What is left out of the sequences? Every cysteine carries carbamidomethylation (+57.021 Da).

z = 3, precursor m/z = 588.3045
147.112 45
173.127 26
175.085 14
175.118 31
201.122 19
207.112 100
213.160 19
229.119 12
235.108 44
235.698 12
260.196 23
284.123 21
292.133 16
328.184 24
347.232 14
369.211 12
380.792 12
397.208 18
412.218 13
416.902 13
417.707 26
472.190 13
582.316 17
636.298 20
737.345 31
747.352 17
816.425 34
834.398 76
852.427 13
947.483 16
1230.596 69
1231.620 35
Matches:
1. YAGLKPGELPTCESLK [0.99]
Molecular formula: C78H127N19O25S
Theoretical neutral mass: 1761.8971 Da
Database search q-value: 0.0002
Species: Homo sapiens
Explained peaks:
- 207.112: a2
- 834.398: y7
- 1230.596: y11
- 147.112: y1
- 235.108: b2
- 816.425: b8
- 737.345: y6
- 173.127: internal SL-CO
- 417.707: y7^2
- 260.196: y2
- 284.123: internal PGE
- 636.298: y5
- 201.122: internal SL
- 397.208: internal PGEL
- 947.483: y8
- 292.133: b3
- 347.232: y3
- 412.218: internal KPGE

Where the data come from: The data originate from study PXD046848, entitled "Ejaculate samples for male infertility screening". Sample source (organism): Homo sapiens. Recorded for this sample: material: seminal plasma; clinical group: healthy normozoospermic fertile. The proteins had been digested by trypsin. Instrument for these spectra: Q Exactive HF.